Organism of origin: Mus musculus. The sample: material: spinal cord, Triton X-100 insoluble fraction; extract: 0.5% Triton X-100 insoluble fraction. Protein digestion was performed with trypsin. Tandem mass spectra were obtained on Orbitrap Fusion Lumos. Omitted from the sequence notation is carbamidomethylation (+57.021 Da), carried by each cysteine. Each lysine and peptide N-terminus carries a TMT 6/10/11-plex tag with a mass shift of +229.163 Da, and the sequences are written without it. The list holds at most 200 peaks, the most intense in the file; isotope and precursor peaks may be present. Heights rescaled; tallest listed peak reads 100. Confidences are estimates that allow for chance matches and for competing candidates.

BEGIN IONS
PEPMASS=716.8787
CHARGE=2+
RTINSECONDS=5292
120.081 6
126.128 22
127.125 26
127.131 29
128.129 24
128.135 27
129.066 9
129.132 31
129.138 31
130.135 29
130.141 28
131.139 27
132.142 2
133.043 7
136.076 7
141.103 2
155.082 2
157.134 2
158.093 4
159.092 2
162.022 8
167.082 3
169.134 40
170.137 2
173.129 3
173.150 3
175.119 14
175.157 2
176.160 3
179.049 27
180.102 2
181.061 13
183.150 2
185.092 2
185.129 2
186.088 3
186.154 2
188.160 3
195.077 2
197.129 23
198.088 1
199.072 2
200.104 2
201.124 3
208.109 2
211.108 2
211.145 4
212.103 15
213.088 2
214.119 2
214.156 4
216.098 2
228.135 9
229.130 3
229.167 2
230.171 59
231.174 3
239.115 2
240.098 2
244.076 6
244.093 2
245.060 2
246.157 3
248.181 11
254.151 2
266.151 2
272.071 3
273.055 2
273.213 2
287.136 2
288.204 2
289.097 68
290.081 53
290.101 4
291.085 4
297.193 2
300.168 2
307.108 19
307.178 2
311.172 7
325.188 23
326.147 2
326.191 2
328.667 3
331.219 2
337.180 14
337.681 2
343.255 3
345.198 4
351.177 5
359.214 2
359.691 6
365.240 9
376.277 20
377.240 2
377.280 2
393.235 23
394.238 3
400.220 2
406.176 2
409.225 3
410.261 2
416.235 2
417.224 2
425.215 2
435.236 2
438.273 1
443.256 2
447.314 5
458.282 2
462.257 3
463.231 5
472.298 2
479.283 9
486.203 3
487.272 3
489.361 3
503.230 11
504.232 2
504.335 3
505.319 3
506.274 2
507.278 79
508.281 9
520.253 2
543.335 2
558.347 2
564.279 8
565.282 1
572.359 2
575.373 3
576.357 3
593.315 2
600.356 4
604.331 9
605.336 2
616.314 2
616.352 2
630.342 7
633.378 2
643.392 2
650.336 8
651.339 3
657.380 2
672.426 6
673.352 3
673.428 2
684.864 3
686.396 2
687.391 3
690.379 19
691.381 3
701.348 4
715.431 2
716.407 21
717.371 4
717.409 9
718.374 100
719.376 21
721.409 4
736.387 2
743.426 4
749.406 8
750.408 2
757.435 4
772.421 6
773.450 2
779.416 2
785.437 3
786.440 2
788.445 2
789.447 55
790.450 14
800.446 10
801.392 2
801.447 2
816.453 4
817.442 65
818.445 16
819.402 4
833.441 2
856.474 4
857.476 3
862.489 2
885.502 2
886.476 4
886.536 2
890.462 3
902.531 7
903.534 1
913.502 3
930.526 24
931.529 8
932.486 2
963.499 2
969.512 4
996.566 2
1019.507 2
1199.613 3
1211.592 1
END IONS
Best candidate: YNPNVLPVQC
Confidence: 99%
Not ruled out: none found
Modified residues: only the fixed ones; Calculated mass: 1431.7383 Da; Precursor mass error: +3.2 ppm; Intensity explained: 56%; Bonds covered: 8 of 9; Protein match: Sodium/potassium-transporting ATPase subunit beta-1 (Atp1b1, P14094); Protein positions: 205-214; Protein's organism: Mus musculus; Precursor neutral mass: 1431.743 Da; Cleavage: one end was not made by the enzyme
Peaks accounted for:
| m/z | ion |
|---|---|
| 126.128 | reporter |
| 127.125 | reporter |
| 127.131 | reporter |
| 128.129 | reporter |
| 128.135 | reporter |
| 129.132 | reporter |
| 129.138 | reporter |
| 130.135 | reporter |
| 130.141 | reporter |
| 131.139 | reporter |
| 132.142 | reporter iso1 |
| 133.043 | imm. C(cam) |
| 136.076 | imm. Y |
| 179.049 | y1 |
| 230.171 | intact tag |
| 231.174 | intact tag iso1 |
| 289.097 | y2-H2O |
| 290.081 | y2-NH3 |
| 290.101 | y2-H2O iso1 |
| 291.085 | y2-NH3 iso1 |
| 307.108 | y2 |
| 311.172 | internal PNV |
| 325.188 | internal PVQ |
| 326.147 | internal NPN |
| 326.191 | internal PVQ iso1 |
| 365.240 | a1 |
| 393.235 | b1 |
| 394.238 | b1 iso1 |
| 406.176 | y3 |
| 425.215 | internal NPNV |
| 438.273 | internal LPVQ |
| 479.283 | a2 |
| 486.203 | y4-NH3 |
| 503.230 | y4 |
| 504.232 | y4 iso1 |
| 507.278 | b2 |
| 508.281 | b2 iso1 |
| 604.331 | b3 |
| 605.336 | b3 iso1 |
| 616.314 | y5 |
| 701.348 | b4-NH3 |
| 789.447 | a5 |
| 790.450 | a5 iso1 |
| 817.442 | b5 |
| 818.445 | b5 iso1 |
| 902.531 | a6 |
| 903.534 | a6 iso1 |
| 913.502 | b6-NH3 |
| 930.526 | b6 |
| 931.529 | b6 iso1 |